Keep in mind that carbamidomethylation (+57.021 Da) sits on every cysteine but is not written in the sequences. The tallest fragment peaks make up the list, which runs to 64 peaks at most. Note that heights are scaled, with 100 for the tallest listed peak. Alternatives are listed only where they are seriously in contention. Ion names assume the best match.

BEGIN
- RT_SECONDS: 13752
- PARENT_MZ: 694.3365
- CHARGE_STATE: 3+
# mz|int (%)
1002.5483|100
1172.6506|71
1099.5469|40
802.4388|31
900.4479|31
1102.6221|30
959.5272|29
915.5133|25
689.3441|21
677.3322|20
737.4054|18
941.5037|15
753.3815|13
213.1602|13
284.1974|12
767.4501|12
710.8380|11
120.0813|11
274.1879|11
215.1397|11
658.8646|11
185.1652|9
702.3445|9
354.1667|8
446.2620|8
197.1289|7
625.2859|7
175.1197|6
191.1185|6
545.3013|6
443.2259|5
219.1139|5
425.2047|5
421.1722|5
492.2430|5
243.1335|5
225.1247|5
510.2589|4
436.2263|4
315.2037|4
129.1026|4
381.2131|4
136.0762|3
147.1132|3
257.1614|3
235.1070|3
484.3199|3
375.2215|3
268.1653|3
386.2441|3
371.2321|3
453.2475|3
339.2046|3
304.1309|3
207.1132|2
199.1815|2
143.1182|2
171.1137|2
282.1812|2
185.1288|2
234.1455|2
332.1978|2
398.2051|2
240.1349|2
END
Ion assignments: 120.0813 (immonium F), 129.1026 (y1-H2O), 147.1132 (y1), 215.1397 (a2), 225.1247 (b2-H2O), 234.1455 (y2), 243.1335 (b2), 354.1667 (b3-H2O), 381.2131 (y3), 425.2047 (b4-H2O), 492.2430 (y4-H2O), 510.2589 (y4), 625.2859 (y5), 710.8380 (y12^2), 753.3815 (y6), 900.4479 (y7), 1099.5469 (y9)
Interpretation: EIEAAFSSFAQFKDEFSK (0.99)
Elemental formula: C96H137N21O31 | Calculated mass: 2079.9789 Da | Bond coverage: 10 of 17 | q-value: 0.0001 | Residues the ladder does not order: E1-I2, E3-F6, S7-F9, A10-Q11
Likely interfering peptide: VLAVSLINEALDK (2+), giving 213.1602 (b2), 284.1974 (b3), 446.2620 (y4), 689.3441 (y6), 915.5133 (y8), 1002.5483 (y9), 1172.6506 (y11)

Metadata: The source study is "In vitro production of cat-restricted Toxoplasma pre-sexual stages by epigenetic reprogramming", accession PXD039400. The study's record names Homo sapiens and Toxoplasma gondii RH. Conditions of this sample: strain: RH AP2XII-1 mAID / AP2XI-2 mAID; material: infected human foreskin fibroblast cells; genotype: AP2XII-1 and AP2XI-2 conditional double knockdown (auxin-inducible degron); treatment: indole-3-acetic acid (AP2 depletion); time: 48 h; medium: DMEM with 10% fetal bovine serum. The protein sample was treated with trypsin for digestion. Instrument of acquisition: Q Exactive HF.